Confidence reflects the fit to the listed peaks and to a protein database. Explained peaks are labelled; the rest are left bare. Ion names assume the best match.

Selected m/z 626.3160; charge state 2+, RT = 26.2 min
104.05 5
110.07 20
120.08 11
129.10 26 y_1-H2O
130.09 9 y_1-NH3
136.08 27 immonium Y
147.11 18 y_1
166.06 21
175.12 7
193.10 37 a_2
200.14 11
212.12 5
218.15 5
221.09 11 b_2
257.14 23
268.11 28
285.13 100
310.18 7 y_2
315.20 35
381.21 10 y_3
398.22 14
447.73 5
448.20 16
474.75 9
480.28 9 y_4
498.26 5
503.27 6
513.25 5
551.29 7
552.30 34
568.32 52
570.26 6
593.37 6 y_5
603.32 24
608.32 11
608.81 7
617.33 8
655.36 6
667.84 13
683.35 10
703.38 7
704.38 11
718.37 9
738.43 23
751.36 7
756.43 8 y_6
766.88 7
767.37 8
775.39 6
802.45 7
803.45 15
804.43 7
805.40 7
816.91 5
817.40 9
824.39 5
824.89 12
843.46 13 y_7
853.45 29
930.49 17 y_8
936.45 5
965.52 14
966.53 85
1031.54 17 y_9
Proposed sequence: GYTSSYIVAYK (0.99)
PTMs: none; Precursor mass error: -0.7 ppm; Share of listed intensity explained: 21%; Species: Cellulophaga lytica; Observed mass: 1250.617 Da; Order not shown by the fragments: G1-Y2
Looks chimeric with: FHLDGIPPAQR/2 at m/z 625.84, with y_1 175.12, b_2 285.13, b_3 398.22, b_4 513.25, y_5 568.32, b_5 570.26, b_6 683.35, y_7 738.43, y_8 853.45

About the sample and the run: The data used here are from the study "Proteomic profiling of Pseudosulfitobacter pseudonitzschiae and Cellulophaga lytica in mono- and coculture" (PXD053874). The study covers Cellulophaga lytica and Pseudosulfitobacter pseudonitzschiae. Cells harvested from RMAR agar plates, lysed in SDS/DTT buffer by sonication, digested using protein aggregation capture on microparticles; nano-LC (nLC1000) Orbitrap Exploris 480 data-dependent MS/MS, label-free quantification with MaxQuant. Recorded for this sample: material: cells from agar colonies; medium: RMAR agar (1.2% agar). Peptides were generated by digestion with trypsin. Spectra were recorded on Orbitrap Exploris 480 using HCD fragmentation.